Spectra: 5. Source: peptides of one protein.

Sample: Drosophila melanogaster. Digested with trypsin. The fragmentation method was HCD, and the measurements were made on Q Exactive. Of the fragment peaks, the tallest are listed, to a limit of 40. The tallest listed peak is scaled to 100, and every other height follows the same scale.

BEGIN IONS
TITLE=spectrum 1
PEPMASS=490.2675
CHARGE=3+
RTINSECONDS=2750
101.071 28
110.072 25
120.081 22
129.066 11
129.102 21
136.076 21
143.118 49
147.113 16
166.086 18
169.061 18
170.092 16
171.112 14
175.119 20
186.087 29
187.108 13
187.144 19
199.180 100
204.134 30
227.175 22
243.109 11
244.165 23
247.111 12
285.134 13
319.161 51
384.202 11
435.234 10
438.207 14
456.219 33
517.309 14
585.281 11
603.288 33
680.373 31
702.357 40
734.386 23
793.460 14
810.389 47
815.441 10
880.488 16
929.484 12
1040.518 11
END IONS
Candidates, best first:
1. IIGQQNIVFHN(deam)GK (very high)
Peaks accounted for: 101.07 (immonium Q); 110.07 (immonium H); 120.08 (immonium F); 129.10 (y1-18); 143.12 (internal IG-28); 147.11 (y1); 171.11 (internal IG); 186.09 (internal GQ); 187.11 (y2-17); 199.18 (a2); 204.13 (y2); 227.18 (b2); 243.11 (internal QN); 285.13 (internal FH); 319.16 (y3); 384.20 (internal VFH); 438.21 (y4-18); 456.22 (y4); 603.29 (y5); 702.36 (y6); 815.44 (y7); 929.48 (y8); 1040.52 (y9-17)

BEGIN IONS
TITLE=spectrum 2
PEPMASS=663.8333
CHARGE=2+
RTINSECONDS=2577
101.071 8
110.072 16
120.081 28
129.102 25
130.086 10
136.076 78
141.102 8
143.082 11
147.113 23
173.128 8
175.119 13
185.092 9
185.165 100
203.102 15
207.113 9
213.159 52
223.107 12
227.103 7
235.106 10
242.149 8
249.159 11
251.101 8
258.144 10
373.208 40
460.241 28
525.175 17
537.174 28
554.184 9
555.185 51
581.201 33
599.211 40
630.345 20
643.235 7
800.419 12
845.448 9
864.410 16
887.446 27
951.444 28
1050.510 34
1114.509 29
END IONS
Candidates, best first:
1. VLYSSM(ox)GLSPEK (very high)
Peaks accounted for: 129.10 (y1-18); 130.09 (y1-17); 136.08 (immonium Y); 147.11 (y1); 185.09 (internal SP); 185.17 (a2); 213.16 (b2); 223.11 (internal YS-28); 227.10 (internal PE); 251.10 (internal YS); 258.14 (y2-18); 373.21 (y3); 460.24 (y4); 630.35 (y6); 800.42 (y8-64); 864.41 (y8); 887.45 (y9-64); 951.44 (y9); 1050.51 (y10-64); 1114.51 (y10)

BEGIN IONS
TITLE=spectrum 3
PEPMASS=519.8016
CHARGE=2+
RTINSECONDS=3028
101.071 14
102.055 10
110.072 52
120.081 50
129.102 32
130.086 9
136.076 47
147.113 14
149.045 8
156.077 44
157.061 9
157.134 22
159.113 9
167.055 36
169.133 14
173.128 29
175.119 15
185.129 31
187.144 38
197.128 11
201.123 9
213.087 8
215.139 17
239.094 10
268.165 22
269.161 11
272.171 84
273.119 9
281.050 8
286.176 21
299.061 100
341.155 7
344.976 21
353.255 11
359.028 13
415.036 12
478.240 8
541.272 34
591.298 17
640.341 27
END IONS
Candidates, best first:
1. LATLVGTNLH (very high)
Peaks accounted for: 110.07 (immonium H); 156.08 (y1); 157.13 (a2); 185.13 (b2); 268.17 (b3-18); 269.16 (y2); 273.12 (internal GTN); 286.18 (b3); 541.27 (y5); 640.34 (y6)

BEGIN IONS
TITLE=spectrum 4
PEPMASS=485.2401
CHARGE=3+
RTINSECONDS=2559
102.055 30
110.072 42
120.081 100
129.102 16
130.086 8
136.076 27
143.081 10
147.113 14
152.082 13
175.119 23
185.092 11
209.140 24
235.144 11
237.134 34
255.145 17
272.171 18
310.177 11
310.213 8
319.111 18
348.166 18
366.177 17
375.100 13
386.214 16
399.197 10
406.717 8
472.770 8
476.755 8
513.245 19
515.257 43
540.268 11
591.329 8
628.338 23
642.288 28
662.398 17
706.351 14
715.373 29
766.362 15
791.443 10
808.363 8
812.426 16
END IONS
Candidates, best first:
1. HVEFEPSIENPR (very high)
Peaks accounted for: 102.06 (immonium E); 110.07 (immonium H); 120.08 (immonium F); 175.12 (y1); 185.09 (internal PS); 209.14 (a2); 237.13 (b2); 255.15 (y2-17); 272.17 (y2); 348.17 (b3-18); 366.18 (b3); 386.21 (y3); 406.72 (y7(2+)); 513.25 (b4); 515.26 (y4); 628.34 (y5); 642.29 (b5); 715.37 (y6); 808.36 (b7-18); 812.43 (y7)

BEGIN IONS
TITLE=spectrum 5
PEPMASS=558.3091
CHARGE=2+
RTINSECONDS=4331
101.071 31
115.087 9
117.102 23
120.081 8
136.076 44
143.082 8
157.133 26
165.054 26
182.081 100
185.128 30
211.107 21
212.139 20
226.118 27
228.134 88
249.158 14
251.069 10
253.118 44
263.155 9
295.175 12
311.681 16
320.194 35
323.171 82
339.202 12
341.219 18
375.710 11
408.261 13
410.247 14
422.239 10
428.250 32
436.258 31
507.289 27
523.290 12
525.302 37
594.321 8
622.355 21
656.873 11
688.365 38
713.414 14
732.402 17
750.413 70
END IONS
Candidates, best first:
1. VQLSPPQLAY (very high)
Peaks accounted for: 101.07 (immonium Q); 136.08 (immonium Y); 157.13 (internal LA-28); 182.08 (y1); 185.13 (internal LA); 211.11 (b2-17); 226.12 (internal PQ); 228.13 (b2); 253.12 (y2); 323.17 (internal PPQ); 339.20 (internal PQL); 341.22 (b3); 428.25 (b4); 436.26 (internal PPQL); 507.29 (b5-18); 525.30 (b5); 622.36 (b6); 688.37 (y6); 732.40 (b7-18); 750.41 (b7)

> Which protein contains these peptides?
Protein piwi (piwi, Q9VKM1).

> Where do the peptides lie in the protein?
HVEFEPSIENPR (118-129), IIGQQNIVFHNGK (437-449), VQLSPPQLAY (714-723), VLYSSMGLSPEK (778-789), LATLVGTNLH (820-829).

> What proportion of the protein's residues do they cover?
57 of the 843 residues, or 7%.